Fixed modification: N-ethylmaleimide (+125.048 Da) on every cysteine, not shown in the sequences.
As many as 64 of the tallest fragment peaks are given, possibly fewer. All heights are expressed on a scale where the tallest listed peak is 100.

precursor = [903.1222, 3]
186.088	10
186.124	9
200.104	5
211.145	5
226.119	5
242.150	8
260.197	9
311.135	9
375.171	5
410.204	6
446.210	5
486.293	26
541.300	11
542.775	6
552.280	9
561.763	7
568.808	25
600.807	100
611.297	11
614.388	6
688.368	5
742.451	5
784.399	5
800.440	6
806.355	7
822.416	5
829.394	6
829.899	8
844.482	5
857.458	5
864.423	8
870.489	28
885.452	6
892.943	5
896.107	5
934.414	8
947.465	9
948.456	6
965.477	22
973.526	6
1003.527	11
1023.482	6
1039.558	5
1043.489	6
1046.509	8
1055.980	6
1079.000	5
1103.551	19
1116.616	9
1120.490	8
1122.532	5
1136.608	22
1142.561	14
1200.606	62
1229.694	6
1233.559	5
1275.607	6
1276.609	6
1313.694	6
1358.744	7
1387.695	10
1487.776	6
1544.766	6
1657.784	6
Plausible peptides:
1. DKENHAQIADVVGEDLEEVEVLQK (good, 90%)
Chemical formula: C115H187N31O44
Intensity explained: 10%
Bond coverage: 6 of 23
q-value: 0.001
Matched peaks:
226.119	b2-H2O
561.763	b10++
611.297	b11++
784.399	y14-H2O++
806.355	b7-NH3
844.482	y7
973.526	y8
1046.509	b19++
1122.532	b10
1387.695	y12

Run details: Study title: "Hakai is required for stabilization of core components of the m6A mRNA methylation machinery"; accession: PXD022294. Species: Drosophila melanogaster. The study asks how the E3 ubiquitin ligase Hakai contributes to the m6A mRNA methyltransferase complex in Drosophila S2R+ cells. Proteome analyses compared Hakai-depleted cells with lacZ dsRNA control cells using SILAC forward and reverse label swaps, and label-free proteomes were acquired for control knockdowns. Sample conditions: strain: S2R+; material: cells; genotype: control knockdown (lacZ dsRNA). Protein cleavage by trypsin. Note that the data were acquired on Q Exactive Plus with HCD fragmentation.